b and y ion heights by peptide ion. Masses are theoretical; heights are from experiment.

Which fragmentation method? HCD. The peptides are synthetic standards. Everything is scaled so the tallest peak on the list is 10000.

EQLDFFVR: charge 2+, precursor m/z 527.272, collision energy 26
175.119 = 2500 y1; 258.108 = 2800 b2; 274.187 = 2800 y2; 371.193 = 300 b3; 398.721 = 900 y6^2; 421.256 = 6299 y3
462.751 = 200 y7^2; 568.324 = 6602 y4; 683.351 = 10000 y5; 796.435 = 8501 y6

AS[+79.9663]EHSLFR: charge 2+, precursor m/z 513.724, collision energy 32
175.119 = 2500 y1; 322.187 = 1200 y2; 330.185 = 5898 y5^2; 394.706 = 300 y6^2; 435.271 = 1899 y3; 522.303 = 10000 y4
659.362 = 4600 y5; 788.405 = 300 y6

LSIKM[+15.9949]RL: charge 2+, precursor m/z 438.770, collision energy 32
201.123 = 3601 b2; 282.170 = 1801 y4^2; 288.203 = 600 y2; 338.712 = 2800 y5^2; 373.223 = 1400 b6^2; 382.228 = 10000 y6^2
435.238 = 2400 y3; 563.333 = 7100 y4; 676.417 = 3000 y5; 763.449 = 3101 y6

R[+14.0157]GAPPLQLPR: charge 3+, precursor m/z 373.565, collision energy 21
136.589 = 100 y2^2; 175.119 = 400 y1; 193.132 = 200 y3^2; 198.621 = 4399 b4^2; 247.148 = 4900 b5^2; 257.161 = 300 y4^2
272.172 = 1899 y2; 299.183 = 7900 b3; 303.690 = 600 b6^2; 367.719 = 400 b7^2; 385.256 = 3501 y3; 396.235 = 4900 b4
410.756 = 400 y7^2; 513.314 = 10000 y4; 606.372 = 2500 b6; 626.398 = 1899 y5; 723.451 = 900 y6; 734.431 = 600 b7

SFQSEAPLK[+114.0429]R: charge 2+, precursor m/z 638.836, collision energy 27
175.119 = 900 y1; 235.108 = 1801 b2; 349.719 = 100 y5^2; 363.166 = 1899 b3; 417.257 = 500 y2; 450.198 = 1000 b4
521.786 = 1801 y8^2; 530.341 = 200 y3; 579.241 = 600 b5; 595.320 = 500 y9^2; 627.394 = 9502 y4; 650.278 = 800 b6
698.431 = 6499 y5; 827.473 = 3000 y6; 914.505 = 10000 y7; 1042.564 = 2300 y8; 1102.553 = 200 b9

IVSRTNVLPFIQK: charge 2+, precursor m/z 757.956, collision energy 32
147.113 = 1500 y1; 213.160 = 300 b2; 275.171 = 2500 y2; 385.730 = 500 b7^2; 388.255 = 1500 y3; 442.272 = 1000 b8^2
490.798 = 2100 b9^2; 535.324 = 400 y4; 564.332 = 600 b10^2; 620.874 = 100 b11^2; 632.377 = 4199 y5; 671.383 = 500 b6
701.414 = 200 y12^2; 745.461 = 600 y6; 770.452 = 2700 b7; 883.536 = 10000 b8; 980.589 = 300 b9; 1127.657 = 4500 b10
1240.741 = 3501 b11; 1302.753 = 300 y11; 1368.800 = 1100 b12

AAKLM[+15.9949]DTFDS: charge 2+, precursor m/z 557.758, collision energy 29
106.050 = 5200 y1; 143.081 = 3301 b2; 221.077 = 10000 y2; 374.189 = 3301 b7^2; 384.261 = 3701 b4; 505.237 = 2000 b9^2
531.296 = 4500 b5; 646.323 = 3000 b6; 747.371 = 7100 b7; 894.439 = 5298 b8; 1009.466 = 3401 b9